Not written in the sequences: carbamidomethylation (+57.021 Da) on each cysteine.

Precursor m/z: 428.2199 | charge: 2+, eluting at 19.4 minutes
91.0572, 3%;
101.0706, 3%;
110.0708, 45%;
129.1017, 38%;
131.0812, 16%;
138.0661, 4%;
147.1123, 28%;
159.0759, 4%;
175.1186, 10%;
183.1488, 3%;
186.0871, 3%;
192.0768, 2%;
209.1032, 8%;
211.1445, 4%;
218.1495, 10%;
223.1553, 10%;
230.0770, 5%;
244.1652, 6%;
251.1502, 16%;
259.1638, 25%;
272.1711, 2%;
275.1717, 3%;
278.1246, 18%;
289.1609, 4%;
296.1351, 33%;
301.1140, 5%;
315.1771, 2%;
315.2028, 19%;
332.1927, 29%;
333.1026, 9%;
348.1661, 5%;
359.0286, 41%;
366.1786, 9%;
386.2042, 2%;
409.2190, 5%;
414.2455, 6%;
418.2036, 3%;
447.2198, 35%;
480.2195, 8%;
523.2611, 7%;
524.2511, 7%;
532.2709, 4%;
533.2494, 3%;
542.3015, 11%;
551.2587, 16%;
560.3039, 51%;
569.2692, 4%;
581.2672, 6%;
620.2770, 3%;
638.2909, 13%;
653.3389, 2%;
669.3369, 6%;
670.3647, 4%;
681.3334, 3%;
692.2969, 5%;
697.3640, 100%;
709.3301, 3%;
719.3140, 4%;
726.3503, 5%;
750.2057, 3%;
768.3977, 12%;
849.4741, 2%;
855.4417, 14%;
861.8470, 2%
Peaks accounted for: 110.0708 [immonium H] | 129.1017 [y1-H2O] | 131.0812 [a2] | 147.1123 [y1] | 159.0759 [b2] | 186.0871 [internal GGA] | 209.1032 [internal AH] | 218.1495 [y2] | 223.1553 [internal HL-CO] | 230.0770 [internal DGG] | 251.1502 [internal HL] | 275.1717 [y3] | 278.1246 [b3-H2O] | 296.1351 [b3] | 301.1140 [internal DGGA] | 332.1927 [y4] | 366.1786 [internal HLD] | 409.2190 [b4] | 447.2198 [y5] | 524.2511 [b5] | 560.3039 [y6] | 581.2672 [b6] | 620.2770 [b7-H2O] | 638.2909 [b7] | 681.3334 [a8] | 697.3640 [y7] | 709.3301 [b8] | 768.3977 [y8]
Best hit: SAHLDGGAK
Match confidence: 0.99
Modified residues: none
Molecular formula: C35H58N12O13
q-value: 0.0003
Protein match: Glyceraldehyde-3-phosphate dehydrogenase (g.26756, A0A1B6H4I5)
Location: 91-99
Termini: one end was not made by the enzyme

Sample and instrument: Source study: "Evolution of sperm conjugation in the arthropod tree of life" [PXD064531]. Sample conditions: organism: Cuerna striata; material: spermatostyles (pooled from several males); extract: SDS-PAGE gel slice, in-gel tryptic digest; fraction: gel slice 4. Digest: trypsin. Note that the instrument was Orbitrap Fusion Lumos.